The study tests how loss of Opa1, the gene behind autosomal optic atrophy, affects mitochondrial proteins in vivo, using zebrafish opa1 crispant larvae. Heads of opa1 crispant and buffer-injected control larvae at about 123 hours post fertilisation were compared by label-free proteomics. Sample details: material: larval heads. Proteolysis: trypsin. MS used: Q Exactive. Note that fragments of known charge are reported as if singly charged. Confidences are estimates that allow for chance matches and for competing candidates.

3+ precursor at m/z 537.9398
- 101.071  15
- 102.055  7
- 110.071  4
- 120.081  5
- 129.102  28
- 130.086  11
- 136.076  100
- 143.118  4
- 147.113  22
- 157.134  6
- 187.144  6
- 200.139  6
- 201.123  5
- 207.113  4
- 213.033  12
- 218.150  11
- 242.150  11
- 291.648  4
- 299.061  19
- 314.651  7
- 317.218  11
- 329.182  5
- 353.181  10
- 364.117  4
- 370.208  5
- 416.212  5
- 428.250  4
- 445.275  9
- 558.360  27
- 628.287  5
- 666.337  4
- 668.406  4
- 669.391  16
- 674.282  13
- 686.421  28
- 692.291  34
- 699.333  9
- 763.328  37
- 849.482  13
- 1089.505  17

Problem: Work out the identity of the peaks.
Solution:
147.113 → y1 +K
218.150 → y2 +A
317.218 → y3 +V
445.275 → y4 +Q
558.360 → y5 +L
686.421 → y6 +Q
849.482 → y7 +Y
200.139 → b2 +KA
329.182 → b3 +E
416.212 → b4 +S
692.291 → b6 +EM[Oxidation]
763.328 → b7 +A
129.102 → y1-H2O
130.086 → y1-NH3
201.123 → y2-NH3
428.250 → y4-NH3
669.391 → y6-NH3
674.282 → b6-H2O
699.333 → b7-CH4SO
242.150 → internal QL
364.117 → internal SEM[Oxidation]
370.208 → internal QLQ
101.071 → imm. Q
102.055 → imm. E
136.076 → imm. Y

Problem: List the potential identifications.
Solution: KAESEM[Oxidation]AYQLQVAK, probability 99%